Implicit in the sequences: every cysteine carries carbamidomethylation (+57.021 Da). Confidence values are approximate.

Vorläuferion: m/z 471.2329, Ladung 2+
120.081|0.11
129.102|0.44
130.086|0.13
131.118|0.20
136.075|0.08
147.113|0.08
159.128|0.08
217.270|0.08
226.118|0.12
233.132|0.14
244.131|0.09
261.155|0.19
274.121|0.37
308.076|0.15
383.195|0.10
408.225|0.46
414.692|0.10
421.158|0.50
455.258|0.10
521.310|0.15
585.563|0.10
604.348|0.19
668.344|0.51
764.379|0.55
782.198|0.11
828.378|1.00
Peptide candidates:
* ICM(+15.99)IFNK: near certain, 99%
Chemical formula: C41H68N10O11S2
Precursor mass error: +0.2 ppm
Matched intensity: 82%
Backbone bonds with an ion: 6 of 6
Measured neutral mass: 940.451 Da
Stretches of unproven order: none
Peak identities: 120.081 = imm F, 129.102 = y1-H2O, 130.086 = y1-NH3, 147.113 = y1, 244.131 = y2-NH3, 261.155 = y2, 274.121 = b2, 308.076 = int(CM(+15.99)), 408.225 = y3, 414.692 = y6^2+, 421.158 = b3, 521.310 = y4, 604.348 = y5-CH4SO, 668.344 = y5, 764.379 = y6-CH4SO, 828.378 = y6

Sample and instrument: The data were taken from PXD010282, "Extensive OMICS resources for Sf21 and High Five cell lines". Species in the dataset: Spodoptera frugiperda and Trichoplusia ni. Sample conditions: strain: High Five; material: cells; extract: tryptic peptides, high pH reversed-phase prefractionated; method: MaxQuant Andromeda peak list, HCD FTMS. The protease here was trypsin. Fragment peaks have been charge-reduced to 1+ wherever their charge could be determined.